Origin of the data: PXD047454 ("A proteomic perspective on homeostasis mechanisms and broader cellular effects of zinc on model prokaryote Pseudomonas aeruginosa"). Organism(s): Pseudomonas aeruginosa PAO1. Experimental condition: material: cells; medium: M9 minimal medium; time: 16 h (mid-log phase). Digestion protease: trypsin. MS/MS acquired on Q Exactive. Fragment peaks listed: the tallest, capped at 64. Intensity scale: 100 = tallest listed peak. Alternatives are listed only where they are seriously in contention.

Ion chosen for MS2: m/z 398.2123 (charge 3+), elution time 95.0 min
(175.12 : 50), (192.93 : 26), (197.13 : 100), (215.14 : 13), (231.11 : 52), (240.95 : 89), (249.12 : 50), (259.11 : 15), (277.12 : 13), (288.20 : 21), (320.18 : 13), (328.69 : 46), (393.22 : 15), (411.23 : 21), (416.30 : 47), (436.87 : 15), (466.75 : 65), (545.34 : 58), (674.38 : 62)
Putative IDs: {"ELEFEEKLR": "confident, 99%"}
Molecular formula: C53H85N13O18
Explained intensity: 60%
Bonds covered: 6 of 8
Protein match: MvaT (mvaT, Q9HW86)
Species: Pseudomonas aeruginosa
Residues whose order the peaks leave open: E1-E3
Peak identities: y1 at 175.12; y2 at 288.20; y3 at 416.30; y4 at 545.34; y5 at 674.38; y6²⁺ at 411.23; y5-H2O²⁺ at 328.69; y7-H2O²⁺ at 466.75; a2 at 215.14; internal EF-CO at 249.12; internal EF-H2O at 259.11; internal EF at 277.12